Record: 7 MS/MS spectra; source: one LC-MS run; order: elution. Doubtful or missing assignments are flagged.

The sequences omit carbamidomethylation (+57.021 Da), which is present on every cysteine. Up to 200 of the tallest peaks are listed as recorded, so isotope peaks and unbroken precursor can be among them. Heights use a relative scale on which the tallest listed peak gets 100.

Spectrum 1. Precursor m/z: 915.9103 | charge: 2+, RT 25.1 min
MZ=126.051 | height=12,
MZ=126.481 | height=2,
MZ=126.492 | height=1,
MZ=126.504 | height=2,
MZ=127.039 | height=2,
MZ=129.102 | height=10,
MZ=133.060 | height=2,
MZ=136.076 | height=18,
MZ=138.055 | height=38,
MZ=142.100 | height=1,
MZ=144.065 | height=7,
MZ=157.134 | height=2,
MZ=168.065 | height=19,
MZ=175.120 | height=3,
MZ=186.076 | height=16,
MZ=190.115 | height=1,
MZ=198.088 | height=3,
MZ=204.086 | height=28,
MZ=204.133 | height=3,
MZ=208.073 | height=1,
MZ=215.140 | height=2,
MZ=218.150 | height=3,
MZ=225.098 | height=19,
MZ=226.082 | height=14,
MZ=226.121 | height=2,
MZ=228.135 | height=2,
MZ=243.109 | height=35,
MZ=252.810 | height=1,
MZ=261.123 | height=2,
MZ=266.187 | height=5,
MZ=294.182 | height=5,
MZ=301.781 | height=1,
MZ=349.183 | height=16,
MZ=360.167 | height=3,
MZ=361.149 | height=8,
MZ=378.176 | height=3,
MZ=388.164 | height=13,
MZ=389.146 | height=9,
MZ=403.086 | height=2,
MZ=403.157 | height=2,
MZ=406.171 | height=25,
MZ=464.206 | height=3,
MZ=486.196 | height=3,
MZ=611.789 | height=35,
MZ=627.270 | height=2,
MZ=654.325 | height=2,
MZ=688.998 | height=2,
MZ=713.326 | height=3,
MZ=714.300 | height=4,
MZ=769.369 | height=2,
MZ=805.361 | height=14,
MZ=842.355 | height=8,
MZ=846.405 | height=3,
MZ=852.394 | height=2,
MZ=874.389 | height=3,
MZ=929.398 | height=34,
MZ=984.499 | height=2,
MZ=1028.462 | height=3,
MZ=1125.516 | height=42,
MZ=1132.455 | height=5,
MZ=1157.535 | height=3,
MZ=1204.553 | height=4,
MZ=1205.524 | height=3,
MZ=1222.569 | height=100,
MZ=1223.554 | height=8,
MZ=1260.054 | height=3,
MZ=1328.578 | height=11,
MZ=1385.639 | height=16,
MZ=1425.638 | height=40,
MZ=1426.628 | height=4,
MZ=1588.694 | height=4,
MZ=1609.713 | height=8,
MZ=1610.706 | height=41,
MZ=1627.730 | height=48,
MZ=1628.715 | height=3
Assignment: no confident match
Neutral mass: 1829.806 Da

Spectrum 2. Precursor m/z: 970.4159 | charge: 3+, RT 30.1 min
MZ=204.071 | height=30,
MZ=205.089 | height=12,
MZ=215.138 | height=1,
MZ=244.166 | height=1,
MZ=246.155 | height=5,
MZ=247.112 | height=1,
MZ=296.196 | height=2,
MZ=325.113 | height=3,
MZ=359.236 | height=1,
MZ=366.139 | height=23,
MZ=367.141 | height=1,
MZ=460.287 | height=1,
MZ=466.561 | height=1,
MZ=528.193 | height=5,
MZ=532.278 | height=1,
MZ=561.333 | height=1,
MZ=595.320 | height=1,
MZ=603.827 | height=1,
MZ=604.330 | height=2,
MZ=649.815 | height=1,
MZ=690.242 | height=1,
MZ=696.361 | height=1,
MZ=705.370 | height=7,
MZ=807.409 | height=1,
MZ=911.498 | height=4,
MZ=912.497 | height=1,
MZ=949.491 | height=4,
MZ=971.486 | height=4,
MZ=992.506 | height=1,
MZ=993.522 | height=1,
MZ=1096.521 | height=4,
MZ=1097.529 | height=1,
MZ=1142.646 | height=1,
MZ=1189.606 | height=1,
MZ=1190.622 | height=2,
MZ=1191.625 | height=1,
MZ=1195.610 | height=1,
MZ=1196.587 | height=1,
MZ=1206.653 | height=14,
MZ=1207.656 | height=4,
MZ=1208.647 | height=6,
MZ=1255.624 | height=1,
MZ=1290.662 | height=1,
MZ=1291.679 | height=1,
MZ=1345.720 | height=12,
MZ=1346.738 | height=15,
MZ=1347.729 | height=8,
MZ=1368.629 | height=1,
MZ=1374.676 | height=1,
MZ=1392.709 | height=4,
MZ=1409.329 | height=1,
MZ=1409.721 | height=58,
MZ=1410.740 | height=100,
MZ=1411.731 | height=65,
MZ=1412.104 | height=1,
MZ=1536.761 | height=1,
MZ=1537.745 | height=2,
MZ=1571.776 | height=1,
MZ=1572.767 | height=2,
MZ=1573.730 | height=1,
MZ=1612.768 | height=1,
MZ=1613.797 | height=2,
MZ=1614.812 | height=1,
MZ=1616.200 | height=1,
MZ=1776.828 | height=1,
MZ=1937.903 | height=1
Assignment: unidentified
Neutral mass: 2908.226 Da

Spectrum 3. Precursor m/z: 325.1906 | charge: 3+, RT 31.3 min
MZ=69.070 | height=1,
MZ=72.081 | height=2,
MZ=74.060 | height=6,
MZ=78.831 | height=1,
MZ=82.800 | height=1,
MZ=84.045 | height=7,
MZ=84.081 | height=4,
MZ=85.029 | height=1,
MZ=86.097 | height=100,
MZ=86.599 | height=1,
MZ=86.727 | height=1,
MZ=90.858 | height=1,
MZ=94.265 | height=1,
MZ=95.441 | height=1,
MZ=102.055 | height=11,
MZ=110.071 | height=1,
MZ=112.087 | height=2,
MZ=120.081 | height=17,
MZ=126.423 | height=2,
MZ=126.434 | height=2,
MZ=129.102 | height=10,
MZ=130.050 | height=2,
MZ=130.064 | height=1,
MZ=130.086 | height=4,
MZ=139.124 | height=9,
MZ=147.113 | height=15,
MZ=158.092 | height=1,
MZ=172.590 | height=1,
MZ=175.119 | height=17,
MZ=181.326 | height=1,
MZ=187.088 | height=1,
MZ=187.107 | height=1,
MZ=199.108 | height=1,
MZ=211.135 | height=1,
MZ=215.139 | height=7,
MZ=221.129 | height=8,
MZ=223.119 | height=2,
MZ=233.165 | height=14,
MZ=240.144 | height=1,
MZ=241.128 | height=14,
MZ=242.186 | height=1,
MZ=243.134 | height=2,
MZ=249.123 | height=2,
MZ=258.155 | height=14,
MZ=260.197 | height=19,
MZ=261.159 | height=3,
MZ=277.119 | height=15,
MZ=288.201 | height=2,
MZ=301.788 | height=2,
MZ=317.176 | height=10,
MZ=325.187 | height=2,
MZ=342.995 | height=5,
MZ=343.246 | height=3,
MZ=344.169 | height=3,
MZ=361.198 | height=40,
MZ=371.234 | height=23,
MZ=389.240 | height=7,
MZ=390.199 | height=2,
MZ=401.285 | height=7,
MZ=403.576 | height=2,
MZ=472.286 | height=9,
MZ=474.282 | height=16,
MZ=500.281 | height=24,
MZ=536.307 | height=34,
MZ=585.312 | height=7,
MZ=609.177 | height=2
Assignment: TRLELWR
Conf.: good, 90%
Calculated mass: 972.5505 Da
Share of listed intensity explained: 53%
Cleavages seen: 4 of 6
Neutral mass: 972.550 Da
Fragment annotation: y(1) = 175.119; y(2) = 361.198; y(3) = 474.282; b(2) = 258.155; b(4) = 500.281; y(1)-NH3 = 158.092; y(2)-NH3 = 344.169; y(2)-NH3++ = 172.590; y(4)-H2O = 585.312; b(2)-H2O = 240.144; b(2)-NH3 = 241.128; a(1) = 74.060; a(3) = 343.246; a(4) = 472.286; LE-CO internal = 215.139; LE internal = 243.134; Imm-E-H2O = 84.045; Imm-L/I = 86.097; Imm-E = 102.055; Imm-R-NH3 = 112.087

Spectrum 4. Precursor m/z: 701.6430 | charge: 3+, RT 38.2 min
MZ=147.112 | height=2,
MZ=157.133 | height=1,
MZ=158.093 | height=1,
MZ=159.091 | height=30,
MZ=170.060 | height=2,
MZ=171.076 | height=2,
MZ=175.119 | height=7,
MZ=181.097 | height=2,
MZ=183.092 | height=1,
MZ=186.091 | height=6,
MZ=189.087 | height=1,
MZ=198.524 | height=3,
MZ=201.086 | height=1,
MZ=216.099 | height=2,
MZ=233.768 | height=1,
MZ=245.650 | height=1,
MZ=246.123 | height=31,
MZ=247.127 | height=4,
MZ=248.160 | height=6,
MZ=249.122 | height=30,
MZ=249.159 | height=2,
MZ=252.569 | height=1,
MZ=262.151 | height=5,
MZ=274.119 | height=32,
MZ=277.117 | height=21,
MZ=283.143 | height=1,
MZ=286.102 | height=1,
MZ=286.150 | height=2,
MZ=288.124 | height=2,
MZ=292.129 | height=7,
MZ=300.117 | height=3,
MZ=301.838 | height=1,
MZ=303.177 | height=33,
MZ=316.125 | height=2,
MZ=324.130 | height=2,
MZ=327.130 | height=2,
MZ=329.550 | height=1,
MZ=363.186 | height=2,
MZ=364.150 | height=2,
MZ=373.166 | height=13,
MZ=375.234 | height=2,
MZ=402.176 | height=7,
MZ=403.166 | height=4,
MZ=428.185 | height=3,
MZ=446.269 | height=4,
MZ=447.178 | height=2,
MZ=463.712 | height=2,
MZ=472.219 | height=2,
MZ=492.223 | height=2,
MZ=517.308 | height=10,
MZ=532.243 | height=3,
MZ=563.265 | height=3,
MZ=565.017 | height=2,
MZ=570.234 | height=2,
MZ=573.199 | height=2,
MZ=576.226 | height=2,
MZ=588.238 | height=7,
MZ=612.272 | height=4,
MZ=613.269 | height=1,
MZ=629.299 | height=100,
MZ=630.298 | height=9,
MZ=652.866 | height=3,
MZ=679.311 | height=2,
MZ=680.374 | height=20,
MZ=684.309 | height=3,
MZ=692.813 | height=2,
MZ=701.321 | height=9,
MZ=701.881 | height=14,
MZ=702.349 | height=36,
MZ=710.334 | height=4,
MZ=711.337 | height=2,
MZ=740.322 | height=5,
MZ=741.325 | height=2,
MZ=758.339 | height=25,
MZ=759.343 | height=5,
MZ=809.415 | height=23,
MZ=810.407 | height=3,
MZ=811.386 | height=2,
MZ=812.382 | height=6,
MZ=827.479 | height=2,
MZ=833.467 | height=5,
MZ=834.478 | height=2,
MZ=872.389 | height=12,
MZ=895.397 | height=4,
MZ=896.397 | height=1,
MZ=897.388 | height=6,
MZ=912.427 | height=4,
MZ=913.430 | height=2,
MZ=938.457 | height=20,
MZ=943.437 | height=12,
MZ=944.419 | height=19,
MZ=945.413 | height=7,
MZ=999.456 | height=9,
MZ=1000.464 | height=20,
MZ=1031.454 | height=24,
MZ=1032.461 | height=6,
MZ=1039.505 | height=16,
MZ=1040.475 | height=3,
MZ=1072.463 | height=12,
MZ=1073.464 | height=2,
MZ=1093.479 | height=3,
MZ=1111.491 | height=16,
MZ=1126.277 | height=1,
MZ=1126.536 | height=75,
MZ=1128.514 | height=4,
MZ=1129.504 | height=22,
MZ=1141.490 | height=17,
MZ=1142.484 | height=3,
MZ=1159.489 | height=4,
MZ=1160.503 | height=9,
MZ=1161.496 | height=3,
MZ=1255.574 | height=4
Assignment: unassigned
Neutral mass: 2101.907 Da
Seems to contain ions of: SWESTTFAEDTK, 2+, precursor 701.31. Ions: y(1) = 147.112; y(2) = 248.160; b(2) = 274.119; y(3) = 363.186; y(5) = 563.265; y(6) = 710.334; y(7) = 811.386; y(8) = 912.427; y(9) = 999.456

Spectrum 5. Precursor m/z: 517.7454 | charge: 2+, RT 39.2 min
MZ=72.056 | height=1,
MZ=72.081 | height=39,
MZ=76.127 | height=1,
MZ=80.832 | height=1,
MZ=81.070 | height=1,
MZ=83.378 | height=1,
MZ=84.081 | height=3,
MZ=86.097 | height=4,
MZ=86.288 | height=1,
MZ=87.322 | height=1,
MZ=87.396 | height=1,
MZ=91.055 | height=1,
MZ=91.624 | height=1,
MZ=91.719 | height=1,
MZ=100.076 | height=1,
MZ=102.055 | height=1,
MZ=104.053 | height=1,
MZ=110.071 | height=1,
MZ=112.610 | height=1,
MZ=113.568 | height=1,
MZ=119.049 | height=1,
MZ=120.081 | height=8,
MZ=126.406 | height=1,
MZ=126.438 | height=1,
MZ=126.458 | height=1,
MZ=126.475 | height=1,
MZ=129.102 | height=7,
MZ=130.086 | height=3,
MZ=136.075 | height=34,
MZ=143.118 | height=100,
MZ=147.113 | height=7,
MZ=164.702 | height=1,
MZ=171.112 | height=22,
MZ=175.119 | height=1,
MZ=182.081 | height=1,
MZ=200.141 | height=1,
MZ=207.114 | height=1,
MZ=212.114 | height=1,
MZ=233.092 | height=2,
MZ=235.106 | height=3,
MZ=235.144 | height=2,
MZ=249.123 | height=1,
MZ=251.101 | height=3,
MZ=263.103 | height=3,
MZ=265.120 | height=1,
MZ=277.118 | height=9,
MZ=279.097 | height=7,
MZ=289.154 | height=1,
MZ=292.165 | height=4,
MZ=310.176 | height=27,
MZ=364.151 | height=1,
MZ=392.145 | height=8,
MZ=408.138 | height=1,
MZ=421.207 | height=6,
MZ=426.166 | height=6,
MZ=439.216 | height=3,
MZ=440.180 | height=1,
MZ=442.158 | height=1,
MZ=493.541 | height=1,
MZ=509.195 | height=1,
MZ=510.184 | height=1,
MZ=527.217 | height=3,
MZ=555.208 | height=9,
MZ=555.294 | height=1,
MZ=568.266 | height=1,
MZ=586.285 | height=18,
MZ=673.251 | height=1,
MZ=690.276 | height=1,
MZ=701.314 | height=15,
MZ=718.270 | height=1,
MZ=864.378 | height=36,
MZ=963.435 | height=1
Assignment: none found
Neutral mass: 1033.476 Da

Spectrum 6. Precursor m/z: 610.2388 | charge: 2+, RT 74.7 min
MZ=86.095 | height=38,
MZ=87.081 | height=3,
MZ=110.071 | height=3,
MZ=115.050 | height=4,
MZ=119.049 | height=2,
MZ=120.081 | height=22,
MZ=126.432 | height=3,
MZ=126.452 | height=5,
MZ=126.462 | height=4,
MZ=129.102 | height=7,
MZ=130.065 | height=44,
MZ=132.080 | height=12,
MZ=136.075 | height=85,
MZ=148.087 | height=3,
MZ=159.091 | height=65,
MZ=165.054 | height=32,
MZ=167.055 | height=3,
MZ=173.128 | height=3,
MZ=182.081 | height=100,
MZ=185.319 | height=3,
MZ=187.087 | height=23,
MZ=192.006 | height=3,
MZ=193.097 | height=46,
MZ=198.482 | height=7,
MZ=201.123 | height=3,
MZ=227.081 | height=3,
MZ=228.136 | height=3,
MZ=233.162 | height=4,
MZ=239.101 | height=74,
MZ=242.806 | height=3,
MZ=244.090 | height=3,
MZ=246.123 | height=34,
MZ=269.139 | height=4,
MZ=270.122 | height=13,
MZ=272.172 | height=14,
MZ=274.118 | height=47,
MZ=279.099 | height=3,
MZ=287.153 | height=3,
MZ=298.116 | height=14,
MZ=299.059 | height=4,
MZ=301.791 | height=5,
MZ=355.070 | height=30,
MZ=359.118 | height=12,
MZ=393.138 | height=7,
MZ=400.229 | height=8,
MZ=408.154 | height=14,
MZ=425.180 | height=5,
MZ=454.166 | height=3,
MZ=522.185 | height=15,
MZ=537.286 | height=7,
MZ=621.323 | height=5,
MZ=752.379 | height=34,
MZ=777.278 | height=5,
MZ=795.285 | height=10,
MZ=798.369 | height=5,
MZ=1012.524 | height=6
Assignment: no confident match
Neutral mass: 1218.463 Da

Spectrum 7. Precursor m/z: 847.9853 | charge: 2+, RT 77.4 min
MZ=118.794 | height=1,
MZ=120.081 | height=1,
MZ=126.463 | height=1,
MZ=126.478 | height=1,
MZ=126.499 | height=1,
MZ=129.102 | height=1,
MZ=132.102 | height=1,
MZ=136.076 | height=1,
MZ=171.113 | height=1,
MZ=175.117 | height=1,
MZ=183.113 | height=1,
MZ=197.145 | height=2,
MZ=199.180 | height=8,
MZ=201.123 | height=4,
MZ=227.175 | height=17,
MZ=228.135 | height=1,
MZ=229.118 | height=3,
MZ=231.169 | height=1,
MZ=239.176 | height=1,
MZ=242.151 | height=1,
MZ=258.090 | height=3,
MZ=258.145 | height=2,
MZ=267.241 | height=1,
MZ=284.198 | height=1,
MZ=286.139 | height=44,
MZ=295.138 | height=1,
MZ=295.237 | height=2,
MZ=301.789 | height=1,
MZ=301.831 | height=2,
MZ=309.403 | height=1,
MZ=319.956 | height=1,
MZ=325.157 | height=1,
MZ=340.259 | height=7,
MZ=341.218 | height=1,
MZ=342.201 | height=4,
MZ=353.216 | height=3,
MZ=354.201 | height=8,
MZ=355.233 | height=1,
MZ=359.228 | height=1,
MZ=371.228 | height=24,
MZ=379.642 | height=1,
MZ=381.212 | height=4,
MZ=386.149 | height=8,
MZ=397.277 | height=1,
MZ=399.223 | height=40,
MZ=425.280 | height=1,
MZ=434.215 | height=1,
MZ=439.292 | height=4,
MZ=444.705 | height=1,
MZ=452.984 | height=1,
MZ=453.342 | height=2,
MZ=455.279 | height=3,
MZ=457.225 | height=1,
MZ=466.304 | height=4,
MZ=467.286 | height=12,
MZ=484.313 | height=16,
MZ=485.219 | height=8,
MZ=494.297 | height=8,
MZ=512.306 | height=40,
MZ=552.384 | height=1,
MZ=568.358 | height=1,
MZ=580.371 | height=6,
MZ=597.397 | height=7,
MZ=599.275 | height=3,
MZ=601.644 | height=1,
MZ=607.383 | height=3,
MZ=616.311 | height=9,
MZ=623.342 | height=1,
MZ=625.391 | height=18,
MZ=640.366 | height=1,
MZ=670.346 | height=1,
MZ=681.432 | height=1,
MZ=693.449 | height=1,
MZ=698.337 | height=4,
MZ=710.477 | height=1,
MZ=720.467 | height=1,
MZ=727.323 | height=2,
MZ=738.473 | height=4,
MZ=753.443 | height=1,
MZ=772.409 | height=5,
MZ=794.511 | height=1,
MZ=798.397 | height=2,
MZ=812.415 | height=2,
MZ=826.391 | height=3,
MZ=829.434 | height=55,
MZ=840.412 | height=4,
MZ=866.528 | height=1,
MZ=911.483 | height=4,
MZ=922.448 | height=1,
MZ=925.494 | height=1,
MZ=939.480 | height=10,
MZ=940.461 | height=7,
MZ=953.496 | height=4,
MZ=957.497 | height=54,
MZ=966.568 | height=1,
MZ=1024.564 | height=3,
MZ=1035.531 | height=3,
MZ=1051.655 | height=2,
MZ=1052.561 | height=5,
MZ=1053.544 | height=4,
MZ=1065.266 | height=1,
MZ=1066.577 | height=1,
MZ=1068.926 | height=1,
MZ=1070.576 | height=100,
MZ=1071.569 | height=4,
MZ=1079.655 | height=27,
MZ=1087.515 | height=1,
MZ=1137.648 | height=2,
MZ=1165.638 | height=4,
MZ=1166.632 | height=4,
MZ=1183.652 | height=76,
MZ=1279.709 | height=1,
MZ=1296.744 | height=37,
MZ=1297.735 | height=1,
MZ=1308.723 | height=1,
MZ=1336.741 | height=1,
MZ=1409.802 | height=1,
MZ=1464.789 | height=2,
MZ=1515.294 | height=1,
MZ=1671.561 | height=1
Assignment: unassigned
Neutral mass: 1693.956 Da

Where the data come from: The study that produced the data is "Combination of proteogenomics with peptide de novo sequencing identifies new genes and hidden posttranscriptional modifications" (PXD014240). Source organism: Sordaria macrospora. The sample: strain: R19027 (wild type); genotype: wild type; genome: PRJNA391581; material: mycelium; time: 7 days; medium: BMM liquid medium; method: trypsin digestion, pH 8. Digestion of the proteins employed trypsin.